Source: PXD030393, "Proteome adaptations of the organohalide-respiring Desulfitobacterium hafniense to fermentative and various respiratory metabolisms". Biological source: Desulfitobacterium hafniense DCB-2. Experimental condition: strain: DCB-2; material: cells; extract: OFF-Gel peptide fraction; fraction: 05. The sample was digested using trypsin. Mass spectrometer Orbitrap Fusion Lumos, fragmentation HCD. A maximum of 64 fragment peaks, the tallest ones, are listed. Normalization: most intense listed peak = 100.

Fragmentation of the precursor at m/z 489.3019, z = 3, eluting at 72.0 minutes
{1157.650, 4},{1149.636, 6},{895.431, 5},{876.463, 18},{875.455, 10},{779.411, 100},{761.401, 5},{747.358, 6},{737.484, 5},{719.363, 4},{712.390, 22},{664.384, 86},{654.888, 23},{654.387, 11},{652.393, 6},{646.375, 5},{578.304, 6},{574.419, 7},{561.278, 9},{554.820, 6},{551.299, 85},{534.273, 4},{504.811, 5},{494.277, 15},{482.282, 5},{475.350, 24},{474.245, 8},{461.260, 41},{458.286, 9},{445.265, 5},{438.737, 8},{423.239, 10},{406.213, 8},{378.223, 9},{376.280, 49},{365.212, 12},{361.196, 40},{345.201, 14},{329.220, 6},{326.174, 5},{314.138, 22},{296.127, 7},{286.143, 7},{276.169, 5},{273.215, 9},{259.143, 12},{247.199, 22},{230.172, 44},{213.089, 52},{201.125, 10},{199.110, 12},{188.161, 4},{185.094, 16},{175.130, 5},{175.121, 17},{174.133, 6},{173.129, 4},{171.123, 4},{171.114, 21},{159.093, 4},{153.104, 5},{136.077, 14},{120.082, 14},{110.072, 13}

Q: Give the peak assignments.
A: 136.077 -> Y immonium, 230.172 -> intact tag, 365.212 -> b4(2+), 376.280 -> y1, 458.286 -> b2, 475.350 -> y2, 504.811 -> y6(2+), 574.419 -> y3, 712.390 -> b4-NH3, 737.484 -> y4, 875.455 -> b5-NH3

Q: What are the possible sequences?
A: [TMT6plex]-LDRDYVVK[TMT6plex] [99%]

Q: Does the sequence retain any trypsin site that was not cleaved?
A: Count: 1. Location: after R3.

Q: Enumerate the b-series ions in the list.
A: b2 and b4.

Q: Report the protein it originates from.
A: Protein translocase subunit SecA (secA, Q24MT3), residues 301 to 308.